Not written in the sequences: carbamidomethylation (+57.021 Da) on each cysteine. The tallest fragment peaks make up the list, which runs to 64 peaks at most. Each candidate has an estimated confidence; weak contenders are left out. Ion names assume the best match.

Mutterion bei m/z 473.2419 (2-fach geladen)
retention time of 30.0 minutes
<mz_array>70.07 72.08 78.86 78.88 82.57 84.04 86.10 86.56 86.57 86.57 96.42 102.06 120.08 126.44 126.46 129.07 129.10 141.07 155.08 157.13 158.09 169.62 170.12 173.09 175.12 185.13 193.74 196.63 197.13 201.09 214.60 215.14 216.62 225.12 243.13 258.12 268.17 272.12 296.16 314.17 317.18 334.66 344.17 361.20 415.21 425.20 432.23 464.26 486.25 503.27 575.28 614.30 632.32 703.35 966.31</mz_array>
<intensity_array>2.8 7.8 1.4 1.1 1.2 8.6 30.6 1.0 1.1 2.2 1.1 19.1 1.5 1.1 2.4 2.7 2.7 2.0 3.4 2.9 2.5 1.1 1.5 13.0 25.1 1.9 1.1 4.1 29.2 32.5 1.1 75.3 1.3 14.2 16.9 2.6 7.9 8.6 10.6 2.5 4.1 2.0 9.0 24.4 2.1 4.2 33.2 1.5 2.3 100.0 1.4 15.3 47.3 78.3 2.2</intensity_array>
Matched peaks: {"immonium E-H2O": 84.04, "immonium L/I": 86.10, "a1": 102.06, "internal-LA-CO": 157.13, "y1-NH3": 158.09, "internal-AE-CO": 173.09, "y1": 175.12, "internal-LA": 185.13, "internal-AE": 201.09, "a2": 215.14, "b2-H2O": 225.12, "b2": 243.13, "internal-AW": 258.12, "internal-AEA": 272.12, "b3-H2O": 296.16, "b3": 314.17, "y2-NH3": 344.17, "y2": 361.20, "y3-NH3": 415.21, "b4-H2O": 425.20, "y3": 432.23, "y4-NH3": 486.25, "y4": 503.27, "y5-H2O": 614.30, "y5": 632.32, "y6": 703.35}
Peptide matches:
#1 ELAEAAWR (secure)
Mods: none; Error: -2.5 ppm; Intensity explained: 86%; Precursor neutral mass: 944.469 Da; Order not fixed by the main ion series: E1-L2

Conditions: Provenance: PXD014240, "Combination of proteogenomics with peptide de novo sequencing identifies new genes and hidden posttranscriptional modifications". Sample organism: Sordaria macrospora. The sample: strain: R19027 (wild type); genotype: wild type; genome: PRJNA391581; material: mycelium; time: 7 days; medium: BMM liquid medium; method: trypsin digestion, pH 8. Enzyme used for proteolysis: trypsin.